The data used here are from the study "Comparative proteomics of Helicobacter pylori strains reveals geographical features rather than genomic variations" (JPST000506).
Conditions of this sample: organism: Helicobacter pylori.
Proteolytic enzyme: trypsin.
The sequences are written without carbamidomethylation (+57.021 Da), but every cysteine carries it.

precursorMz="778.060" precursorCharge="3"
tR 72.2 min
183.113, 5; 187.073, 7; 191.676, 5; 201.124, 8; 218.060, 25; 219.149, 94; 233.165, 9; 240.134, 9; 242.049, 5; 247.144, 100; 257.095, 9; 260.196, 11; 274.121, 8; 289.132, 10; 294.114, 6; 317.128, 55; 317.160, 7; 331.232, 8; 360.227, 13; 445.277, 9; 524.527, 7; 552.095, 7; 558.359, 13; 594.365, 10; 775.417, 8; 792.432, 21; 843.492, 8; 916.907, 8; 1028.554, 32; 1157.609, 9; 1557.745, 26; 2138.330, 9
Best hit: VFLCGVVGDDLEGEHFINALK
Reliability: possible
Alternatives: VFLCGVVGDDLEGEHFLNALK (possible)
Leucine and isoleucine cannot be told apart here.
Marked peaks (best match):
- b2, 247.14
- a2, 219.15
- int(CGV), 317.13
- y9, 1028.55
- y14, 1557.75
- int(CG), 218.06
- b3, 360.23
- y5, 558.36
- y2, 260.20
- y4, 445.28
- b7, 775.42
- y3, 331.23
- int(LC), 274.12
- int(EG), 187.07